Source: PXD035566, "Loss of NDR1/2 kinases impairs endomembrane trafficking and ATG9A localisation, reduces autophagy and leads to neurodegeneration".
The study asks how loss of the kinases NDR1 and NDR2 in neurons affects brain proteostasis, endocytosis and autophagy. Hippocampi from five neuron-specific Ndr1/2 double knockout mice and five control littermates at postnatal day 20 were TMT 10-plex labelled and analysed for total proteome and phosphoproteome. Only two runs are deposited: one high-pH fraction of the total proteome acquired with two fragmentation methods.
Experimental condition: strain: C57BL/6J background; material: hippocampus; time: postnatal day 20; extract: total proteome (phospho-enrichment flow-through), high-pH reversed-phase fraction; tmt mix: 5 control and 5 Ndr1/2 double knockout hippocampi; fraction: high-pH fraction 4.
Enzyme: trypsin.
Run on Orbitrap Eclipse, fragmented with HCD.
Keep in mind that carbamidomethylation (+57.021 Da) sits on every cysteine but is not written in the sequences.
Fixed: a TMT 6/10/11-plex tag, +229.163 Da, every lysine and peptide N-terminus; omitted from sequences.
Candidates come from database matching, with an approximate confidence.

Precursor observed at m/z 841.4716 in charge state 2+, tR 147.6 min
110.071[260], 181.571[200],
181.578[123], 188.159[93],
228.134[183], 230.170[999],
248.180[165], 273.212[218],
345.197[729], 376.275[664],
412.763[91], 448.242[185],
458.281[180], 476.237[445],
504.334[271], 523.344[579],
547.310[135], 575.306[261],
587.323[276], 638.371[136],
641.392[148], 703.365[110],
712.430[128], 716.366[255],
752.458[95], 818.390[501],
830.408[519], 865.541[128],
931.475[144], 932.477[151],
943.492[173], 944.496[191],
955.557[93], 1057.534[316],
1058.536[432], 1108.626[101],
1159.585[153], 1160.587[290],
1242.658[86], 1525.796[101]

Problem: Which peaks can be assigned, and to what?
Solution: y1 +K (376.275), y2 +F (523.344), y3 +D (638.371), b1 +D (345.197), b2 +M (476.237), b3 +V (575.306), b4 +Q (703.365), b5 +D (818.390), b6 +L (931.475), b8 +LD (1159.585), a2 (448.242), a3 (547.310), intact tag (230.170), b6 13C (932.477)

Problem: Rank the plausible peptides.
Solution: DMVQDLLDFK
Conf.: 90%

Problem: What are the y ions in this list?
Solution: y1, y2 and y3.

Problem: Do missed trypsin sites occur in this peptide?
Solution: Zero missed sites.

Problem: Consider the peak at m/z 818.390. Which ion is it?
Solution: The m/z 818.390 peak is b5, meaning the first 5 residues (DMVQD), charge 1+.

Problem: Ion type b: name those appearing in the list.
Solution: b1, b2, b3, b4, b5, b6 and b8.